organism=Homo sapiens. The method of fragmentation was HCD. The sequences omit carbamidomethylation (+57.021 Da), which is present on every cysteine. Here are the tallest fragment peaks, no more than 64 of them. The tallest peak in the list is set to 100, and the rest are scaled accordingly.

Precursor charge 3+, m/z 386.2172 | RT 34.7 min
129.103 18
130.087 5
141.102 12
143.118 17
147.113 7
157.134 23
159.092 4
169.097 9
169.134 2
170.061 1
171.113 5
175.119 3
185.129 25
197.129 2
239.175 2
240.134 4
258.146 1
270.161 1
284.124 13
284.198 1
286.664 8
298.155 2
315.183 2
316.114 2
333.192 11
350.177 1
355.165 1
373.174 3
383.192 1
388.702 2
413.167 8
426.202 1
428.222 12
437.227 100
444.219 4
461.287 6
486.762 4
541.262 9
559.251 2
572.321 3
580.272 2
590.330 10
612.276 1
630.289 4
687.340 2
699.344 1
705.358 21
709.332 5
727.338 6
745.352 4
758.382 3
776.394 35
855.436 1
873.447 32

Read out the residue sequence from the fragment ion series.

Neutral precursor mass: 1155.630 Da, from m/z 386.2172 at charge 3+.

The y series is read from the C-terminus and starts from water plus a proton (19.018):
y1 147.113: +128.095 = K
y2 333.192: +186.079 = W
y3 461.287: +128.095 = K
y4 590.330: +129.043 = E
y5 705.358: +115.028 = D
y6 776.394: +71.036 = A
y7 873.447: +97.053 = P
Final y -> MH+: 283.19 = a gap that this step does not resolve

The b ladder begins at 1.007 (a proton) and is read from the N-terminus:
b2 185.129: +184.122 = a mass that would fit A + L/I
b3 284.198: +99.069 = V

From these steps alone: (184.122 Da)VPADEKWK.

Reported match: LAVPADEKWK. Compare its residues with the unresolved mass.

184.122 Da is LA, whose residues add up to 184.121.
The peptide's calculated mass is 1155.629 Da.

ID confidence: very strong, 99%
Assignments:
mz,ion
129.103,y1-H2O
130.087,y1-NH3
141.102,int(PA-CO)
143.118,int(AV-CO)
147.113,y1
157.134,a2
159.092,imm. W
169.097,int(PA)
169.134,int(VP-CO)
171.113,int(AV)
185.129,b2
197.129,int(VP)
240.134,int(EK-H2O)
258.146,int(EK)
284.124,int(PAD)
284.198,b3
286.664,y4-H2O++
315.183,y2-H2O
316.114,int(ADE)
333.192,y2
373.174,int(DEK)
383.192,int(VPAD)
388.702,y6++
413.167,int(PADE)
428.222,y7-H2O++
437.227,y7++
461.287,y3
486.762,y8++
541.262,int(PADEK)
559.251,int(DEKW)
572.321,y4-H2O
590.330,y4
687.340,y5-H2O
705.358,y5
727.338,int(PADEKW)
758.382,y6-H2O
776.394,y6
855.436,y7-H2O
873.447,y7